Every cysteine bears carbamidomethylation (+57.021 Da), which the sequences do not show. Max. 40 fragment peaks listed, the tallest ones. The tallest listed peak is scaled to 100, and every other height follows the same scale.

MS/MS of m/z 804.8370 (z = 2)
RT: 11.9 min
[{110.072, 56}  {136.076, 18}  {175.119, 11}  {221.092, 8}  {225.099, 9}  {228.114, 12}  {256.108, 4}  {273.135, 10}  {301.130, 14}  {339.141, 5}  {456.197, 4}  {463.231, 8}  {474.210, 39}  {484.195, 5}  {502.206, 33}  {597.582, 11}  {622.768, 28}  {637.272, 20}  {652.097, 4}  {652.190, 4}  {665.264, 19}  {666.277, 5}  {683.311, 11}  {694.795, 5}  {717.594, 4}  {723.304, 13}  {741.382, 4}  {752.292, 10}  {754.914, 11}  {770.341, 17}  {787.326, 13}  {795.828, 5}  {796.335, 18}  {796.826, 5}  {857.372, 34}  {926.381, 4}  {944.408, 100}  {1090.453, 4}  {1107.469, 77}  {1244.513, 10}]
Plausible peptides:
#1 YGGSHYSSSGYSNSR, 99%
Mass error: -0.4 ppm | Intensity explained: 88% | Bond coverage: 11 of 14 | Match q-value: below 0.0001 | Protein match: Serine/arginine-rich splicing factor 8 (SRSF8, Q9BRL6) | Residues: 185-199 | Taxon: Homo sapiens | Neutral mass: 1607.659 Da
Fragment annotation: H immonium at 110.072; Y immonium at 136.076; y1 at 175.119; b2 at 221.092; internal SH at 225.099; internal HY-CO at 273.135; internal HY at 301.130; internal GGSH at 339.141; y4 at 463.231; a5 at 474.210; b5-H2O at 484.195; b5 at 502.206; y11 2+ at 622.768; a6 at 637.272; b6 at 665.264; y12 2+ at 666.277; y6 at 683.311; y13 2+ at 694.795; y14 2+ at 723.304; b7 at 752.292; y7 at 770.341; parent-H2O 2+ at 795.828; parent-NH3 2+ at 796.335; y8 at 857.372; y9 at 944.408; y10-NH3 at 1090.453; y10 at 1107.469; y11 at 1244.513

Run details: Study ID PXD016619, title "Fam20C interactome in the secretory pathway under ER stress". The sample was sourced from Homo sapiens. The sample: strain: HepG2; material: cells; genotype: FLAG-tagged Fam20C overexpression; extract: anti-FLAG immunoprecipitation, in-gel digest. Protease for the digest: trypsin. The instrument in this experiment was Q Exactive; ions were fragmented by HCD.